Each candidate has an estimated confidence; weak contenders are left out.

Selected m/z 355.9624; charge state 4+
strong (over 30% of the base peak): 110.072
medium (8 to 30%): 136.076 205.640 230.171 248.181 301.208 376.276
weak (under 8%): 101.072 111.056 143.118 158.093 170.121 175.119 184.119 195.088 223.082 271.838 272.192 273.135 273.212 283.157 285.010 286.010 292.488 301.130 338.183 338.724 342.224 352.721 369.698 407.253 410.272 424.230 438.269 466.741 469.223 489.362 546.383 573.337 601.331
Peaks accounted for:
  376.276 y(1)+ +K[TMT6plex]
  489.362 y(2)+ +L
  546.383 y(3)+ +G
  342.224 y(4)++ +H
  301.208 b(1)+ +[TMT6plex]-A
  438.269 b(2)+ +H
  601.331 b(3)+ +Y
  369.698 b(4)++ +H
  292.488 b(5)+++ +H
  466.741 b(6)++ +G
  273.212 a(1)+
  410.272 a(2)+
  573.337 a(3)+
  195.088 internal HG
  273.135 internal HY-CO
  301.130 internal HY
  110.072 immonium H
  136.076 immonium Y
  230.171 cleaved tag
Sequence: [TMT6plex]-AHYHHGLK[TMT6plex], probability 99%
Source protein: N-alpha-acetyltransferase 25, NatB auxiliary subunit (NAA25, A0A669DX79) | Protein positions: 445-452 | Species: Oreochromis niloticus | Precursor neutral mass: 1419.820 Da | Order not fixed by the main ion series: none

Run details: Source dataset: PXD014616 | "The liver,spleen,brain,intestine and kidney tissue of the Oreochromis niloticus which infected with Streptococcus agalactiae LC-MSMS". The sample was obtained from Oreochromis niloticus niloticus. Recorded for this sample: fraction: 5. Proteolysis: trypsin. Measured on Q Exactive (HCD).